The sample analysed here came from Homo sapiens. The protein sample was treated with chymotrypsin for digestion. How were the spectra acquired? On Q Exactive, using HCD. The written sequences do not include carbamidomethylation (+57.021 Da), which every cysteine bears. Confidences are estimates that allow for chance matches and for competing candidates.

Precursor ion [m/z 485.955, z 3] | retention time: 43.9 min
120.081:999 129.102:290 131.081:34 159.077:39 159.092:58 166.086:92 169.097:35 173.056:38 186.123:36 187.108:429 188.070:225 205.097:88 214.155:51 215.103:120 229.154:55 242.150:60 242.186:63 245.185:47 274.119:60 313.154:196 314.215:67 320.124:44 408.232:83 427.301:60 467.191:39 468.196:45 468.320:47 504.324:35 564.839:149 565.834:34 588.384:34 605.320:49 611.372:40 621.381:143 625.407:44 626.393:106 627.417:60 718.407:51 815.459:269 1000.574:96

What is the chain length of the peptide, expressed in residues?
12 residues in total.

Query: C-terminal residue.
Tryptophan, W.

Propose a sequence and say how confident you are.
DVIKGKPIRIMW 0.99

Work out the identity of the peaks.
[(205.097, "y1"), (605.320, "y4"), (718.407, "y5"), (815.459, "y6"), (408.232, "y6 2+"), (1000.574, "y8"), (564.839, "y9 2+"), (621.381, "y10 2+"), (215.103, "b2"), (504.324, "b9 2+"), (187.108, "a2"), (427.301, "internal IKGK"), (611.372, "internal PIRIM"), (159.092, "imm(W)")]

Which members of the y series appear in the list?
y1, y4, y5, y6, y8, y9 and y10.

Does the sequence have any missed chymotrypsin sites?
Count: 0.

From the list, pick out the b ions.
b2 and b9.

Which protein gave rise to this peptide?
Polyadenylate-binding protein 4 (PABPC4, Q13310), residues 75 to 86.